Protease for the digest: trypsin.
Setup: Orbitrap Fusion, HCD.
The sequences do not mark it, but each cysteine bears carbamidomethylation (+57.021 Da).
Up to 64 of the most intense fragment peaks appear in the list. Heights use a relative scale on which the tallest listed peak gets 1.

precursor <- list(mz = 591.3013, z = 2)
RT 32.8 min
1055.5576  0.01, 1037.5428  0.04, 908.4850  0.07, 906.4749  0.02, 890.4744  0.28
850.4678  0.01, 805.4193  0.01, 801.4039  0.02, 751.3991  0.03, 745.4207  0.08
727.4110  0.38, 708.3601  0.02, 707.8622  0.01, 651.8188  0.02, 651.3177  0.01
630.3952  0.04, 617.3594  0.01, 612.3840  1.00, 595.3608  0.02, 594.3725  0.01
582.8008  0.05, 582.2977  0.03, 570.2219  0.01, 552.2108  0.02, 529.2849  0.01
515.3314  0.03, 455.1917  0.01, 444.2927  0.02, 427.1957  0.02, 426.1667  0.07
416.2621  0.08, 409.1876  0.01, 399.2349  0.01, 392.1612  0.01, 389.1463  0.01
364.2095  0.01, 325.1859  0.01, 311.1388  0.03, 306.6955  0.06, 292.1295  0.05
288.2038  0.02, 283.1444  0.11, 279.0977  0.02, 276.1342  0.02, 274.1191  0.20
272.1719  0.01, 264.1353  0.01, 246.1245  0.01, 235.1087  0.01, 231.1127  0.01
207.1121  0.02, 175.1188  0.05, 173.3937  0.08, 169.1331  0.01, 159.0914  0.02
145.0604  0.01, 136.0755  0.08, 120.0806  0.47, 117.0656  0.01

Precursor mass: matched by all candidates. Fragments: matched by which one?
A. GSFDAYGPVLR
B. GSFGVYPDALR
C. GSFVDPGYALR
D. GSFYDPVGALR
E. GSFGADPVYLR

D - GSFYDPVGALR. Count of matched b and y ions: 6 for A, 6 for B, 6 for C, 14 for D and 6 for E.

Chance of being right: 99%
Peak labels: 117.0656 is a2, 120.0806 is imm(F), 136.0755 is imm(Y), 145.0604 is b2, 175.1188 is y1, 207.1121 is internal-SF-CO, 235.1087 is internal-SF, 264.1353 is a3, 274.1191 is b3-H2O, 279.0977 is internal-YD, 283.1444 is internal-FY-CO, 288.2038 is y2, 292.1295 is b3, 306.6955 is y6^2, 311.1388 is internal-FY, 325.1859 is internal-PVGA, 364.2095 is y7^2, 399.2349 is y4-NH3, 416.2621 is y4, 426.1667 is internal-FYD, 427.1957 is a4, 455.1917 is b4, 515.3314 is y5, 552.2108 is b5-H2O, 570.2219 is b5, 582.2977 is p-H2O^2, 595.3608 is y6-NH3, 612.3840 is y6, 727.4110 is y7, 890.4744 is y8, 1037.5428 is y9